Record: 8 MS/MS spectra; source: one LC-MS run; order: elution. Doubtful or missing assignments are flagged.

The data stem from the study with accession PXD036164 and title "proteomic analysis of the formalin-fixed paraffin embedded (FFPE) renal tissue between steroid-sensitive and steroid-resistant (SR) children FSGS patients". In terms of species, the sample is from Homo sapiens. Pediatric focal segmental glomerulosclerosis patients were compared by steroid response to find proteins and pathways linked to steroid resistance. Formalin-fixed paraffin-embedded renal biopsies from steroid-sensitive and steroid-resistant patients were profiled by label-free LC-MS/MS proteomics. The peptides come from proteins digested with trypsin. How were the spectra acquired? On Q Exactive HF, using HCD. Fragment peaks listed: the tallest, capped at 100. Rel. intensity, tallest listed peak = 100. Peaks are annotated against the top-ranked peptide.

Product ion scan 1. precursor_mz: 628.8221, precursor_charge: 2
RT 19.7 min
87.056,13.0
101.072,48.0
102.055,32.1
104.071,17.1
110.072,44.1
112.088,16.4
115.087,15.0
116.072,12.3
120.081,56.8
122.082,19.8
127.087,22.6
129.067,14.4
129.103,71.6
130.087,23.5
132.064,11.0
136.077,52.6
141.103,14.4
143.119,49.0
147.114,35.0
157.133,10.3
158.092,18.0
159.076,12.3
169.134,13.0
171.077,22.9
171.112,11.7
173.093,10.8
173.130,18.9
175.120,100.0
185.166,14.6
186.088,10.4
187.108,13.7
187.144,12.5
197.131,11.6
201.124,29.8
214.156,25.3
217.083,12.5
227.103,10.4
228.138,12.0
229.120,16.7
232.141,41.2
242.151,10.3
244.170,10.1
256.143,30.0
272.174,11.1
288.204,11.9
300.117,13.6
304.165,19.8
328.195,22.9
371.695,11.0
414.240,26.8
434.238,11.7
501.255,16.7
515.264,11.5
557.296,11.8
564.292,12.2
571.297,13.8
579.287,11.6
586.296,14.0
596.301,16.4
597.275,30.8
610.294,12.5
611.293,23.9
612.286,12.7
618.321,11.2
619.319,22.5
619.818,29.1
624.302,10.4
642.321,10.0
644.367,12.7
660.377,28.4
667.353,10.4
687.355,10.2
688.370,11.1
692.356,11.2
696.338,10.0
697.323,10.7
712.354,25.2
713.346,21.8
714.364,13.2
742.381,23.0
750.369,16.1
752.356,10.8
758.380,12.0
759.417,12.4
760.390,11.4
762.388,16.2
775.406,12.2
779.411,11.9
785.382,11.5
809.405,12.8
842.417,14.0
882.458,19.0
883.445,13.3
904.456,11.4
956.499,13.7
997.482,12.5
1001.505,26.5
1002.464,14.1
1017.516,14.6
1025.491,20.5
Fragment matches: 102.055 -> immonium E, 112.088 -> immonium R-17, 158.092 -> y1-17, 175.120 -> y1, 232.141 -> y2, 256.143 -> b2, 501.255 -> y9(2+), 597.275 -> b5, 619.818 -> prec-18(2+), 660.377 -> y6, 696.338 -> b6, 758.380 -> y7-17, 775.406 -> y7, 809.405 -> b7, 904.456 -> y8, 1001.505 -> y9, 1025.491 -> b9
Sequences that fit: {"[+27.9949]-ARPEDVISEGR": "leaning, 75%"}

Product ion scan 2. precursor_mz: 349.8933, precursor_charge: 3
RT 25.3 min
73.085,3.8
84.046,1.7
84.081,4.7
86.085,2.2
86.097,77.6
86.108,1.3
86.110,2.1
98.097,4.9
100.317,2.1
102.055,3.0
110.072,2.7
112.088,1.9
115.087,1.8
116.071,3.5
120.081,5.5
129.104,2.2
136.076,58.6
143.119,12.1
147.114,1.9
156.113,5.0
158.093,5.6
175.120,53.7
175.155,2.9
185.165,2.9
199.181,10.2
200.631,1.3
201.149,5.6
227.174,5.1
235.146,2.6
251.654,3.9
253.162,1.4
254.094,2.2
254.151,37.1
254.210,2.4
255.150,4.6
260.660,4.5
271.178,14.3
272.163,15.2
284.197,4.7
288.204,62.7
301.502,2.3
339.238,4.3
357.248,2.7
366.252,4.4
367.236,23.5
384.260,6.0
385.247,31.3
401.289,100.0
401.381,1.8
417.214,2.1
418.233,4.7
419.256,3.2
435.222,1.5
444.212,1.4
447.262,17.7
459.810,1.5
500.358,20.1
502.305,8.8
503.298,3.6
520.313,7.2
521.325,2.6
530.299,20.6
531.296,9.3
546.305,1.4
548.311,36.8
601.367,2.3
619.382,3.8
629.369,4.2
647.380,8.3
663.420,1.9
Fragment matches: 84.046 -> immonium E-18, 86.097 -> immonium L/I, 102.055 -> a1, 112.088 -> immonium R-17, 136.076 -> immonium Y, 158.093 -> y1-17, 175.120 -> y1, 201.149 -> y3(2+), 254.151 -> b2-18, 271.178 -> y2-17, 272.163 -> b2, 288.204 -> y2, 357.248 -> a3, 367.236 -> b3-18, 384.260 -> y3-17, 385.247 -> b3, 401.289 -> y3, 459.810 -> y7(2+), 500.358 -> y4, 520.313 -> a4, 530.299 -> b4-18, 548.311 -> b4, 619.382 -> a5, 629.369 -> b5-18, 647.380 -> b5, 663.420 -> y5
Sequences that fit: {"EK[+14.0157]IYVLLR": "leaning, 80%", "E[+14.0157]KIYVLLR": "doubtful, 5%"}
Positional isomers that this scan does not fully resolve.
Protein's organism: Homo sapiens

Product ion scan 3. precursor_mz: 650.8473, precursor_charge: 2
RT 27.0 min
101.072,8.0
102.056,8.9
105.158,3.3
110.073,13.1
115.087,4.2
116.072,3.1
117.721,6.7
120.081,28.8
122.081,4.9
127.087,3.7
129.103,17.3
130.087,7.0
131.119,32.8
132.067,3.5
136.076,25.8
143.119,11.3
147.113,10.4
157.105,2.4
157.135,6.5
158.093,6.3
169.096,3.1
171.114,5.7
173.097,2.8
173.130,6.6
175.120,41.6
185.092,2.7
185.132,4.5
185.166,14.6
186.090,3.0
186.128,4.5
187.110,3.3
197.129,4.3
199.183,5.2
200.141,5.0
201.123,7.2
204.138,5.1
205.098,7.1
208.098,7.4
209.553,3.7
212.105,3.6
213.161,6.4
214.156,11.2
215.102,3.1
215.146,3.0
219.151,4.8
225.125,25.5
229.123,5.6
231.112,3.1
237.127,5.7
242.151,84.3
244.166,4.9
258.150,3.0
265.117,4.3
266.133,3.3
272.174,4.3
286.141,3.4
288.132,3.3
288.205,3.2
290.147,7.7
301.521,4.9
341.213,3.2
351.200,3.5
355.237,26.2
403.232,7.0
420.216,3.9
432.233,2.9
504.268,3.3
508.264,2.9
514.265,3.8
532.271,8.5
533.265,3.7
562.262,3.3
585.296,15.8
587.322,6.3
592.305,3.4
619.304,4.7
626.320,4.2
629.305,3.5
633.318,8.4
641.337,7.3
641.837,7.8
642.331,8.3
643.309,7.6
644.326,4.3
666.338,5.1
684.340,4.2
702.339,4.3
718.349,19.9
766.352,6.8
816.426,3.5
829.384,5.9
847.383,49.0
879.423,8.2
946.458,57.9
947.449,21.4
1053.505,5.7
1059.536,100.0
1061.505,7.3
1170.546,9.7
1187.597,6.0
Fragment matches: 101.072 -> immonium Q, 102.056 -> immonium E, 158.093 -> y1-17, 175.120 -> y1, 185.166 -> internal-LV-28, 213.161 -> internal-LV, 214.156 -> a2, 225.125 -> b2-17, 242.151 -> b2, 290.147 -> y2, 355.237 -> b3, 403.232 -> y3, 514.265 -> y4-18, 532.271 -> y4, 585.296 -> y9-18(2+), 641.837 -> prec-18(2+), 642.331 -> prec-17(2+), 847.383 -> y6, 946.458 -> y7, 1059.536 -> y8, 1187.597 -> y9
Sequences that fit: {"IQLVEE[+57.0215]ELDR": "tentative, 60%", "IQLVE[+57.0215]EELDR": "doubtful, 15%"}
Positional isomers that this scan does not fully resolve.

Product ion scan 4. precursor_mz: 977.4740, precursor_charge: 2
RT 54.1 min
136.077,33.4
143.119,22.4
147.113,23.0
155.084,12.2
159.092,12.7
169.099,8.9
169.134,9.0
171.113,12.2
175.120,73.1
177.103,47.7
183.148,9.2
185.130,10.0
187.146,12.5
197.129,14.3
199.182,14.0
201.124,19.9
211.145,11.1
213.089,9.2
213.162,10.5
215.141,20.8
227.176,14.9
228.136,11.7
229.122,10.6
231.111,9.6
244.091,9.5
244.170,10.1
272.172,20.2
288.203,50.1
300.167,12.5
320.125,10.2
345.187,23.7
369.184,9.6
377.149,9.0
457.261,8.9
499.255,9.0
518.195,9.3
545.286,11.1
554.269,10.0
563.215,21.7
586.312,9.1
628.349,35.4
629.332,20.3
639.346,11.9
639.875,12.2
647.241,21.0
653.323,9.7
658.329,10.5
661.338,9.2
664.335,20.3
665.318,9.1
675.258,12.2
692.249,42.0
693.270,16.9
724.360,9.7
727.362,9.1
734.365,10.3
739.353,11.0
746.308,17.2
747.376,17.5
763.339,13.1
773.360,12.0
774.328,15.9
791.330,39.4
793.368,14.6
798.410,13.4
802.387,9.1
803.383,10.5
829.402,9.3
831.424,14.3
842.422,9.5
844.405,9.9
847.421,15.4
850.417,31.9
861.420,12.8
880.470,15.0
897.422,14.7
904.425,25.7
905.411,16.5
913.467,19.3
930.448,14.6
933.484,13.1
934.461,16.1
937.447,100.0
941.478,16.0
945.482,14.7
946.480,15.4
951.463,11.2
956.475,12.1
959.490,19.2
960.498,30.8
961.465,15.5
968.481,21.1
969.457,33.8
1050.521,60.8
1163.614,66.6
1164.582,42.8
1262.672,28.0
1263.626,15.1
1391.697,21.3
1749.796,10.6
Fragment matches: 175.120 -> y1, 177.103 -> a1, 244.091 -> internal-GGE, 288.203 -> y2, 320.125 -> b2, 377.149 -> b3, 499.255 -> y4-18, 563.215 -> b5, 664.335 -> y5, 692.249 -> b6, 791.330 -> b7, 793.368 -> y6, 850.417 -> y7, 937.447 -> y8, 1050.521 -> y9, 1163.614 -> y10, 1262.672 -> y11, 1391.697 -> y12, 1749.796 -> y16
Sequences that fit: {"[+57.0215]-FDGGEEVLISGEFNDLR": "fairly confident, 85%"}
Modifications: carbamidomethylation on the N-terminus; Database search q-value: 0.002; Protein's organism: Homo sapiens

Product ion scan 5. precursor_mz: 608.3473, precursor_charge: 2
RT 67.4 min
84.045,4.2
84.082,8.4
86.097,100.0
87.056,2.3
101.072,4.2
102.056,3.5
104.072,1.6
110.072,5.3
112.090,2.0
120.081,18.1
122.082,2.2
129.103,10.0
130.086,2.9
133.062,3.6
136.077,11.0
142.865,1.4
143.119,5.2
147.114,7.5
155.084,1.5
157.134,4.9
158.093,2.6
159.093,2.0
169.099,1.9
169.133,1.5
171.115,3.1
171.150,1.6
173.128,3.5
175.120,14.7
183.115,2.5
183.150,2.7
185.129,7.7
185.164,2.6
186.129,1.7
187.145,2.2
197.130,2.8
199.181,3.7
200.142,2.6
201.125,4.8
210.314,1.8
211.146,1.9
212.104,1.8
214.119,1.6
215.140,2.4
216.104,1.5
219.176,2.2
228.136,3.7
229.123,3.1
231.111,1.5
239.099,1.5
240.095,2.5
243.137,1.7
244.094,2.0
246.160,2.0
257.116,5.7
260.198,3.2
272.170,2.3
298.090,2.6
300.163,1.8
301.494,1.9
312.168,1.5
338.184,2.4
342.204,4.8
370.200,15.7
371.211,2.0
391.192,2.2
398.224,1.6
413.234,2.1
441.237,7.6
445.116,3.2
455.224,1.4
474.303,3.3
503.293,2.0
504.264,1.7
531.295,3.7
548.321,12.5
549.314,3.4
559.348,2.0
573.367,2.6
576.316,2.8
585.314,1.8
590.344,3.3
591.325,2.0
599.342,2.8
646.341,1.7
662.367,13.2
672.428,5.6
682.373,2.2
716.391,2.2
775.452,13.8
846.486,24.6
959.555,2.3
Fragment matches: 86.097 -> immonium L/I, 87.056 -> immonium N, 136.077 -> immonium Y, 157.134 -> internal-IA-28, 158.093 -> y1-17, 175.120 -> y1, 183.150 -> internal-PL-28, 185.129 -> internal-IA, 200.142 -> internal-LN-28, 211.146 -> internal-PL, 212.104 -> internal-NP, 228.136 -> internal-LN, 229.123 -> a2, 257.116 -> b2, 338.184 -> y2, 342.204 -> a3, 370.200 -> b3, 441.237 -> b4, 531.295 -> y4-17, 548.321 -> y4, 599.342 -> prec-18(2+), 662.367 -> y5, 775.452 -> y6, 846.486 -> y7
Sequences that fit: {"[+27.9949]-DIIALNPLYR": "fairly confident, 85%"}
Modifications: formylation on the N-terminus; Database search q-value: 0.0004; Protein's organism: Homo sapiens

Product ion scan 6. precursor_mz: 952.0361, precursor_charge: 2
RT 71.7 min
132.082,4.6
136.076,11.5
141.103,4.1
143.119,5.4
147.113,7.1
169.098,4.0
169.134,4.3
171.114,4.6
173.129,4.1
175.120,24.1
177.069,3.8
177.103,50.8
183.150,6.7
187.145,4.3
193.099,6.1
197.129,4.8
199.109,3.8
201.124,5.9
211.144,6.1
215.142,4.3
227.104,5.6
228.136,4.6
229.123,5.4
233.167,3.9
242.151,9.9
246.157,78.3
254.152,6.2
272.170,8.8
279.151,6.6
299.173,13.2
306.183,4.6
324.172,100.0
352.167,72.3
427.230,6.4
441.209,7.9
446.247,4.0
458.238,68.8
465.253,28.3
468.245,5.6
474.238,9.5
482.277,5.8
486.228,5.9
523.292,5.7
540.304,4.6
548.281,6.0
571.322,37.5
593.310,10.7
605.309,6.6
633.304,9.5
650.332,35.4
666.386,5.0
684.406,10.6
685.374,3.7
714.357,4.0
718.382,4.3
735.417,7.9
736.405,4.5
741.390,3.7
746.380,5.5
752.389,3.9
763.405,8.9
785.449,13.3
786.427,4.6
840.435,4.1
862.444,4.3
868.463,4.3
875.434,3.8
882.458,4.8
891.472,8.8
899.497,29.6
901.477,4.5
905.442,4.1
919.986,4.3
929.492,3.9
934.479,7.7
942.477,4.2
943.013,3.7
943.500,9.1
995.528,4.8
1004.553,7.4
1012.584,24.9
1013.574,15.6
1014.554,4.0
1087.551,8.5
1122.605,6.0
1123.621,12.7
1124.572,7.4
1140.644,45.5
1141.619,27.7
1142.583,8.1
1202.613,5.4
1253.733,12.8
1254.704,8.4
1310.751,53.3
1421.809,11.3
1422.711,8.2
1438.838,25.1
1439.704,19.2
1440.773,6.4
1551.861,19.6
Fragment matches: 143.119 -> internal-GI-28, 171.114 -> internal-GI, 175.120 -> y1, 177.103 -> a1, 183.150 -> internal-LP-28, 187.145 -> internal-TI-28, 197.129 -> internal-TI-18, 211.144 -> internal-LP, 215.142 -> internal-TI, 228.136 -> internal-LN, 242.151 -> internal-LQ, 246.157 -> y2, 299.173 -> internal-LQG, 324.172 -> a2, 352.167 -> b2, 427.230 -> internal-QGIQ, 441.209 -> y4-17, 458.238 -> y4, 465.253 -> b3, 571.322 -> y5, 593.310 -> b4, 633.304 -> b5-17, 650.332 -> b5, 684.406 -> y6, 746.380 -> b6-17, 785.449 -> y7, 891.472 -> b7, 899.497 -> y8, 943.013 -> prec-18(2+), 1004.553 -> b8, 1012.584 -> y9, 1123.621 -> y10-17, 1140.644 -> y10, 1202.613 -> b10-17, 1253.733 -> y11, 1310.751 -> y12
Sequences that fit: {"[+57.0215]-FFLQGIQLNTILPDAR": "leaning, 65%"}

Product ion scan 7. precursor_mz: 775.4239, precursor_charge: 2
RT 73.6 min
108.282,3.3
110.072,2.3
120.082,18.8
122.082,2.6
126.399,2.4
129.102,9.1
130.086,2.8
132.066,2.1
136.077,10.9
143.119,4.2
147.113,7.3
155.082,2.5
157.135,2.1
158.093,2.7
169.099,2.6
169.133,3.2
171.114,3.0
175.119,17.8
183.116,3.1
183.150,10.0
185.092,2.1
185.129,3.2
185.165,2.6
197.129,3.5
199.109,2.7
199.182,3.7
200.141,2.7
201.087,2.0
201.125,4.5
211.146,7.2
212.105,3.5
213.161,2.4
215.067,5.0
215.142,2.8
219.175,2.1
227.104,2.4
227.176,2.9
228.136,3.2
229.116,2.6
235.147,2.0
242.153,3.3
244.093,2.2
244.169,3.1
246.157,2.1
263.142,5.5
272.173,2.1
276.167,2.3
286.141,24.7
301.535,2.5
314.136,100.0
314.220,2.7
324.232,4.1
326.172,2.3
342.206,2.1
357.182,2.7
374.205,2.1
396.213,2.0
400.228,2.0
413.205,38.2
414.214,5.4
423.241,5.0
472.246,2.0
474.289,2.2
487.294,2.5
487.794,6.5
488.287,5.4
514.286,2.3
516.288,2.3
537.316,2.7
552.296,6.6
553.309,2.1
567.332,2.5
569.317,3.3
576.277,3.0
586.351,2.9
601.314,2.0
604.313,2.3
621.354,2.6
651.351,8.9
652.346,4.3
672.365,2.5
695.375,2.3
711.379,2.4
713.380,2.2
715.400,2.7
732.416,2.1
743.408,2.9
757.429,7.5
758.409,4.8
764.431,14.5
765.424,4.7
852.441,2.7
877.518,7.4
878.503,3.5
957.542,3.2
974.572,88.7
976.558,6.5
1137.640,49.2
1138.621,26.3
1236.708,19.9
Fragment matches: 120.082 -> immonium F, 136.077 -> immonium Y, 143.119 -> internal-AV-28, 158.093 -> y1-17, 171.114 -> internal-AV, 175.119 -> y1, 183.150 -> internal-PI-28, 185.165 -> internal-LV-28, 199.182 -> internal-IL-28, 211.146 -> internal-PI, 213.161 -> internal-LV, 215.067 -> b2, 227.176 -> internal-IL, 235.147 -> internal-VY-28, 263.142 -> internal-VY, 276.167 -> y2, 286.141 -> a3, 314.136 -> b3, 324.232 -> internal-PIL, 342.206 -> internal-LVE, 374.205 -> y6-17(2+), 413.205 -> b4, 423.241 -> y3, 487.294 -> internal-YPIL, 487.794 -> y8(2+), 569.317 -> y9(2+), 576.277 -> b5, 651.351 -> y5, 764.431 -> y6, 877.518 -> y7, 957.542 -> y8-17, 974.572 -> y8, 1137.640 -> y9, 1236.708 -> y10
Sequences that fit: {"[+27.9949]-DAVVYPILVEFTR": "fairly confident, 85%"}
Modifications: formylation on the N-terminus; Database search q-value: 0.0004; Protein's organism: Homo sapiens

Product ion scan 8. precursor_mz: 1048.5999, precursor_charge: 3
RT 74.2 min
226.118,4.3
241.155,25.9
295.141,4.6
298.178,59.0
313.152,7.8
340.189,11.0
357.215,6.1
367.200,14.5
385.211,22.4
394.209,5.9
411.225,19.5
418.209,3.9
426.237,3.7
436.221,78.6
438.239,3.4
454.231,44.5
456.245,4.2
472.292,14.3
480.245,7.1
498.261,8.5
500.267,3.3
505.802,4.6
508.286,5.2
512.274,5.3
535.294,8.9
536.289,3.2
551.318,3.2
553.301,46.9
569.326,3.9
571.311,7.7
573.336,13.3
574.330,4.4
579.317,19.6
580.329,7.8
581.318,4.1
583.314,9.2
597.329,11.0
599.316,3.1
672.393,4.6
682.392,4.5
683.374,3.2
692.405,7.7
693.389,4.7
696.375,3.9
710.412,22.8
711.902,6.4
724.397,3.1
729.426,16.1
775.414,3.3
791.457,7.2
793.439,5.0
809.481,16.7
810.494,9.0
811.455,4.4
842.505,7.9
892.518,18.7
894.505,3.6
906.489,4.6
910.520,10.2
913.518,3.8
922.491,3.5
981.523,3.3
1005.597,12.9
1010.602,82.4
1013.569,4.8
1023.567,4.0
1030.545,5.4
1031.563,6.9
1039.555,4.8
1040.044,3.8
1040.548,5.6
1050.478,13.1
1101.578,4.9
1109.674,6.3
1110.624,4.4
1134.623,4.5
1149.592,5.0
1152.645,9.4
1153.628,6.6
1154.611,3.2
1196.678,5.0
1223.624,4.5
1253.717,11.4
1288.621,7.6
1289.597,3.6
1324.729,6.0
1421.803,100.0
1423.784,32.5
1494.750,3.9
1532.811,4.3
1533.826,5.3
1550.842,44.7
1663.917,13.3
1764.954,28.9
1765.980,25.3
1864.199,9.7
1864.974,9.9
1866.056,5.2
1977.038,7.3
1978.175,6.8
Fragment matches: 226.118 -> internal-PAG, 241.155 -> b2, 298.178 -> b3, 313.152 -> internal-PAGS, 340.189 -> internal-PLE, 357.215 -> a4, 367.200 -> b4-18, 385.211 -> b4, 411.225 -> internal-PLEA, 454.231 -> b5-18, 472.292 -> y4, 505.802 -> y10(2+), 553.301 -> b6-18, 571.311 -> b6, 573.336 -> y5, 672.393 -> y6, 729.426 -> y7, 842.505 -> y8, 981.523 -> b10, 1010.602 -> y10, 1109.674 -> y11, 1196.678 -> y12, 1253.717 -> y13, 1421.803 -> y15, 1423.784 -> y29(2+), 1533.826 -> y16-17, 1550.842 -> y16, 1663.917 -> y17, 1764.954 -> y18
Sequences that fit: {"[+27.9949]-VLGSSVPLEASVLVTIEPAGSVPALGVTPTVR": "fairly confident, 90%"}
Modifications: formylation on the N-terminus; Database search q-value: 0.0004; Protein's organism: Homo sapiens